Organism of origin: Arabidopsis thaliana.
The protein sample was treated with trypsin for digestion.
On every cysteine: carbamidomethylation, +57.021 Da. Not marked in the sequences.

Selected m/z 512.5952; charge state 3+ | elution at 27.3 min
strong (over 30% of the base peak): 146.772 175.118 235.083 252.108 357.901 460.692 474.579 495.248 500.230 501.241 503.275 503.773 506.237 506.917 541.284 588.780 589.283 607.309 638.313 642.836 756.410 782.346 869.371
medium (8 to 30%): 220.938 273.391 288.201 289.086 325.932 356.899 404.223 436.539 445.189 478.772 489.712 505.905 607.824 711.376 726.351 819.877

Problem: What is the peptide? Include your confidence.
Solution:
* NHAAADTVSKHQTR	99%

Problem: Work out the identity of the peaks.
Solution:
642.836  y_12++
506.917  prec-NH3+++
541.284  y_4
252.108  b_2
175.118  y_1
474.579  y_13+++
607.309  y_11++
235.083  b_2-NH3
756.410  y_6
404.223  y_3
478.772  y_8++
711.376  y_13++